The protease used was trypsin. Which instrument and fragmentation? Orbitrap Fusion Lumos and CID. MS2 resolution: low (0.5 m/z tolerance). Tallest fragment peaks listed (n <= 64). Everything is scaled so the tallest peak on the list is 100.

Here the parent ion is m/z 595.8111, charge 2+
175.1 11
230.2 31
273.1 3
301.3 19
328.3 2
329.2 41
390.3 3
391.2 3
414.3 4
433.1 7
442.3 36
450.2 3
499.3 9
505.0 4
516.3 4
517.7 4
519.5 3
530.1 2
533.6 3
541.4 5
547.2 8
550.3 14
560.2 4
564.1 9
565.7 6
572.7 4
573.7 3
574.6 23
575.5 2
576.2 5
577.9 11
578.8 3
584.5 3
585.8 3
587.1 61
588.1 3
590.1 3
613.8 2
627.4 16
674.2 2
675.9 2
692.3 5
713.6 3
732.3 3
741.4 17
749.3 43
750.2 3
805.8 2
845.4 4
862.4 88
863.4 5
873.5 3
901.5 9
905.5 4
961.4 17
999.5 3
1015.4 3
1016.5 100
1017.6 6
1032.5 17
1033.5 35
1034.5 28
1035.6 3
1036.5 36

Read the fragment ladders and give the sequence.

The precursor ion (m/z 595.8111, charge 2+) has a neutral mass of 1189.608 Da.

Beginning at water plus a proton (19.018), read the y ions from the C-terminus:
y1 175.1: +156.1 = R
y3 450.2: +275.1 = a gap, perhaps C(+57.02) + D, or F + Q, or M(+15.99) + Q
y4 564.1: +113.9 = N
y5 692.3: +128.2 = Q
y6 749.3: +57.0 = G
y7 862.4: +113.1 = L/I
MH+ - last y ion: 328.2 = V with the terminal +229.16

Beginning at a proton (1.007), read the b ions from the N-terminus:
b1 329.2: +328.2 = V with the terminal +229.16
b2 442.3: +113.1 = L/I
b3 499.3: +57.0 = G
b4 627.4: +128.1 = Q
b5 741.4: +114.0 = N
b6 901.5: +160.1 = C(+57.02)
b7 1016.5: +115.0 = D
Subtract the last b ion from the whole peptide (MH+, less water): 156.1 = R

The sequence assigned to this spectrum is [TMT6plex]-VIGQNC[Carbamidomethyl]DR, and its computed mass is 1189.608 Da. Note that the steps do not separate L from I.

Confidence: confident
Assignments: 175.1 -> y(1) | 450.2 -> y(3) | 564.1 -> y(4) | 692.3 -> y(5) | 749.3 -> y(6) | 862.4 -> y(7) | 329.2 -> b(1) | 442.3 -> b(2) | 499.3 -> b(3) | 627.4 -> b(4) | 741.4 -> b(5) | 901.5 -> b(6) | 1016.5 -> b(7) | 273.1 -> y(2)-NH3 | 433.1 -> y(3)-NH3 | 547.2 -> y(4)-NH3 | 674.2 -> y(5)-H2O | 732.3 -> y(6)-NH3 | 845.4 -> y(7)-NH3 | 999.5 -> b(7)-NH3 | 301.3 -> a(1) | 414.3 -> a(2) | 873.5 -> a(6) | 587.1 -> precursor-H2O(2+) | 750.2 -> y(6) isotope | 863.4 -> y(7) isotope | 1017.6 -> b(7) isotope